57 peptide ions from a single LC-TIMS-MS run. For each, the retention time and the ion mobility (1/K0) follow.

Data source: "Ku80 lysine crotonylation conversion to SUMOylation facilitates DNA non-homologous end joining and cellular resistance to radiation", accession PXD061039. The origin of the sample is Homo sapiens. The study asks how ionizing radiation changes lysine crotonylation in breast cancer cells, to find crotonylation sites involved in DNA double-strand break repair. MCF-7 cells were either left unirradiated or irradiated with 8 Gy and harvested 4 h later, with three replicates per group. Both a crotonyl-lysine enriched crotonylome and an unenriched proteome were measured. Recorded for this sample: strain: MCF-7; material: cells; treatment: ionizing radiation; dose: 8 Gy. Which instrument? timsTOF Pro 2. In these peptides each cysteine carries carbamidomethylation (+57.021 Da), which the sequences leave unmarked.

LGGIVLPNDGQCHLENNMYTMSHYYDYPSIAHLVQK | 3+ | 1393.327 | 67.5 min | 1.194
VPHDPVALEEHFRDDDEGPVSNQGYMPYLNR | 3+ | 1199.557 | 50.3 min | 1.107
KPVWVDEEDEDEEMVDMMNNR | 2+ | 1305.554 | 54.9 min | 1.307
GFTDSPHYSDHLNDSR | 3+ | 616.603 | 12.1 min | 0.904
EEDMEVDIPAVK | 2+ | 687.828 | 40.4 min | 0.990
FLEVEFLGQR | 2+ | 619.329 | 56.9 min | 0.908
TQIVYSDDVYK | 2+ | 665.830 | 23.8 min | 0.986
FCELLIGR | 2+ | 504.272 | 37.9 min | 0.853
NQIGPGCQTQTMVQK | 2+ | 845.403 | 13.2 min | 1.084
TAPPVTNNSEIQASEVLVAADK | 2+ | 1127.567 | 47.7 min | 1.248
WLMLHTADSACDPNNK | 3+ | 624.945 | 29.3 min | 0.851
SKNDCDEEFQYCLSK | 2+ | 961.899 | 20.3 min | 1.116
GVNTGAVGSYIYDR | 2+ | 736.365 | 32.1 min | 1.019
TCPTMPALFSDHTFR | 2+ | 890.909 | 48.0 min | 1.147
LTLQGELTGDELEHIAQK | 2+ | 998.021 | 50.2 min | 1.301
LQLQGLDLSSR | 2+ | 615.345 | 42.4 min | 0.939
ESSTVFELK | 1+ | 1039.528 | 26.3 min | 1.171
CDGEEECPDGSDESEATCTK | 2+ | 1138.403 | 7.5 min | 1.165
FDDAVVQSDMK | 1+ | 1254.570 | 23.5 min | 1.242
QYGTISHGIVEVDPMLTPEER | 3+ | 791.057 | 51.2 min | 0.932
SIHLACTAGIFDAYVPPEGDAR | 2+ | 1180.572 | 57.0 min | 1.276
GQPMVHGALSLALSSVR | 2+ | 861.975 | 48.7 min | 1.123
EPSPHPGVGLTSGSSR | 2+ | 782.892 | 8.9 min | 1.038
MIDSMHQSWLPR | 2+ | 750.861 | 34.1 min | 1.050
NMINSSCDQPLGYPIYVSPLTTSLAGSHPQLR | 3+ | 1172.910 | 73.0 min | 1.120
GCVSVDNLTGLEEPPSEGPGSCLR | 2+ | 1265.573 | 52.2 min | 1.278
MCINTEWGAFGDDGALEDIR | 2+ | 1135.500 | 71.9 min | 1.233
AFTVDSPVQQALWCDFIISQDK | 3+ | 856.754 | 81.8 min | 1.042
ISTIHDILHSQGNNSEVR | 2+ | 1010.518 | 22.9 min | 1.196
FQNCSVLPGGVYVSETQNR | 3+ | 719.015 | 42.0 min | 1.025
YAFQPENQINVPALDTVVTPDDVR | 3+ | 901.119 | 73.0 min | 0.953
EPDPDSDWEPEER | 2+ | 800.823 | 23.0 min | 1.014
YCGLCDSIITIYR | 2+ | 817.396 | 57.1 min | 1.058
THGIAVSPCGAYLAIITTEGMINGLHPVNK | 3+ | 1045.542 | 78.9 min | 1.303
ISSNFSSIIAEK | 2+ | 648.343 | 37.7 min | 0.951
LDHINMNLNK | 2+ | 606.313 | 16.6 min | 0.934
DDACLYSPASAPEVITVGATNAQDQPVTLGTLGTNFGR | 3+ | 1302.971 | 79.0 min | 1.215
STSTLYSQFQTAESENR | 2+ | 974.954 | 33.9 min | 1.152
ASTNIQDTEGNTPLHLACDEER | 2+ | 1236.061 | 29.6 min | 1.289
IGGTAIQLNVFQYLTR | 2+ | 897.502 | 79.6 min | 1.152
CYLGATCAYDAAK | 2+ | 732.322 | 21.7 min | 1.037
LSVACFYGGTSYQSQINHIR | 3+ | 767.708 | 45.5 min | 1.022
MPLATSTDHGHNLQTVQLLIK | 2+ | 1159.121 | 43.2 min | 1.356
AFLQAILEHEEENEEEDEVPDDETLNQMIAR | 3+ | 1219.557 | 76.8 min | 1.115
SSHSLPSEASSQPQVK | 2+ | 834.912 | 7.5 min | 1.068
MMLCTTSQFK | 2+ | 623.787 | 26.0 min | 0.942
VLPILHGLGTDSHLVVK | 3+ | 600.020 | 47.6 min | 0.893
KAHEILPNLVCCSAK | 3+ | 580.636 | 22.0 min | 0.822
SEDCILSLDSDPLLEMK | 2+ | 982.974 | 77.2 min | 1.162
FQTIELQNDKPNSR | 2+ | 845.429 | 17.8 min | 1.116
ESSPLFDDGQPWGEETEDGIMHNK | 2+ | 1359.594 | 53.1 min | 1.318
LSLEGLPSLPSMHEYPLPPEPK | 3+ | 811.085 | 70.3 min | 0.946
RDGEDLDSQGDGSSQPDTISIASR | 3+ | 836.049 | 24.2 min | 0.921
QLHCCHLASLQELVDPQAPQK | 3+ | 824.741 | 38.3 min | 0.987
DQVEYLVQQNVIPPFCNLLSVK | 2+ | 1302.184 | 83.9 min | 1.334
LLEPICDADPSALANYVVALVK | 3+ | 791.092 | 88.3 min | 1.053
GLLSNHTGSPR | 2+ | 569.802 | 6.4 min | 0.948